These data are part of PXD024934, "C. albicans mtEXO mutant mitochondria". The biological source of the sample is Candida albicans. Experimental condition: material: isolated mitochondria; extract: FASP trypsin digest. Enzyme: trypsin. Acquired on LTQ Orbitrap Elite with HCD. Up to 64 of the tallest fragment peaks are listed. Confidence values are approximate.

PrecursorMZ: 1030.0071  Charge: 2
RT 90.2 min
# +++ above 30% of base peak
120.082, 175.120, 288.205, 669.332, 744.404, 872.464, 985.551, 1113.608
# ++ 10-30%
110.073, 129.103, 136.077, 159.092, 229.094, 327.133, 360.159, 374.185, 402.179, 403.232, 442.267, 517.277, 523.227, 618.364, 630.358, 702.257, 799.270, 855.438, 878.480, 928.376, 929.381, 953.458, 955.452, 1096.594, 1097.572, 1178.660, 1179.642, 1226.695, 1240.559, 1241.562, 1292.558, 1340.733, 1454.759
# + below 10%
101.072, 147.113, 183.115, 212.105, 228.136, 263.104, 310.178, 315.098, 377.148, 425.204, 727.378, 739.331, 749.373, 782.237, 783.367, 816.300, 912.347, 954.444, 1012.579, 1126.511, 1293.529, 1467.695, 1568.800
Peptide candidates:
* FDNNNNNLQLQNLNDIR | 0.99
Formula: C85H135N29O31
Intensity explained: 54%
Backbone bonds with an ion: 13 of 16
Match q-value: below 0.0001
Organism: Candida albicans
Fragment annotation:
ion	m/z
y1	175.120
y2	288.205
y3	403.232
y4	517.277
y5	630.358
y6	744.404
y7	872.464
y8	985.551
y9	1113.608
y10	1226.695
y11	1340.733
b2	263.104
b3	377.148
y6-NH3	727.378
y7-NH3	855.438
b6-NH3	702.257
b7-NH3	816.300
b8-NH3	929.381
internal NL	228.136
internal NN	229.094
immonium Q	101.072
immonium F	120.082